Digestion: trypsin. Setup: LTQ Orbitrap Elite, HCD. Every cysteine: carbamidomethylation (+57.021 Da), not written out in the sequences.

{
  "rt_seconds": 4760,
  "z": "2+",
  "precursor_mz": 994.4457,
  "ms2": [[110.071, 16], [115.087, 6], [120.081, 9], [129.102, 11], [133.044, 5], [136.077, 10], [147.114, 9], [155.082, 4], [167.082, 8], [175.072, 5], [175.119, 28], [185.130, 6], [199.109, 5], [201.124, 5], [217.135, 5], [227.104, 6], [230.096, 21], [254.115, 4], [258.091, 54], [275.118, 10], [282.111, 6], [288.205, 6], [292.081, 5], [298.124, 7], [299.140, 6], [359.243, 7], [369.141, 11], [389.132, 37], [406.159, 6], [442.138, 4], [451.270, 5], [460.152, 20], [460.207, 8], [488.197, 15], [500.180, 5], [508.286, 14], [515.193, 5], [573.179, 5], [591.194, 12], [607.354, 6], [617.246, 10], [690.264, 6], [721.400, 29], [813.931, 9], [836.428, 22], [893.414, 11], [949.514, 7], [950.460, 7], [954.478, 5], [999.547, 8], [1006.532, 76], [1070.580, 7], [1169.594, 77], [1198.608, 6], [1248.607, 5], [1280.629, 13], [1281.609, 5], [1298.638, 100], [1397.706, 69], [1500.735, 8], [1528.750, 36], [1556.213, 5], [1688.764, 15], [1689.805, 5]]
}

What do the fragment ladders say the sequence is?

From precursor m/z 994.4457 and charge 2+, the neutral mass comes to 1986.877 Da.

y series from the C-terminal end, starting value H2O + H+ (19.018):
y1 175.119: +156.101 = R
y2 288.205: +113.086 = L/I
y3 451.270: +163.065 = Y
y4 508.286: +57.016 = G
y5 607.354: +99.068 = V
y6 721.400: +114.046 = N
y7 836.428: +115.028 = D
y8 949.514: +113.086 = L/I
y9 1006.532: +57.018 = G
y10 1169.594: +163.062 = Y
y11 1298.638: +129.044 = E
y12 1397.706: +99.068 = V
y13 1528.750: +131.044 = M
y14 1688.764: +160.014 = C(+57.02)
Going from the last y ion to the whole peptide (MH+): 299.12 = a gap (residues unknown)

b-ion series, N-terminus onward, starting at 1.007 (a proton):
b? 460.152: +459.145 = a gap (residues unknown)
b? 591.194: +131.042 = M
b? 690.264: +99.070 = V

Result: [gap 299.12]CMVEYGLDNVGYLR, incomplete where a mass is shown. Each L may be isoleucine.

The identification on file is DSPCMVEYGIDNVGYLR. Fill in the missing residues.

299.12 = DSP (calculated 299.112)
The peptide's calculated mass is 1986.882 Da.

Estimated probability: 0.99
Fragment annotation: 133.044 [immonium C(cam)] | 136.077 [immonium Y] | 175.072 [a2] | 175.119 [y1] | 230.096 [internal-PC-CO] | 258.091 [internal-PC] | 282.111 [b3-H2O] | 288.205 [y2] | 292.081 [internal-CM] | 389.132 [internal-PCM] | 442.138 [b4-H2O] | 451.270 [y3] | 460.152 [b4] | 488.197 [internal-PCMV] | 508.286 [y4] | 573.179 [b5-H2O] | 591.194 [b5] | 607.354 [y5] | 617.246 [internal-PCMVE] | 690.264 [b6] | 721.400 [y6] | 836.428 [y7] | 893.414 [y15^2] | 949.514 [y8] | 1006.532 [y9] | 1169.594 [y10] | 1280.629 [y11-H2O] | 1281.609 [y11-NH3] | 1298.638 [y11] | 1397.706 [y12] | 1528.750 [y13] | 1688.764 [y14]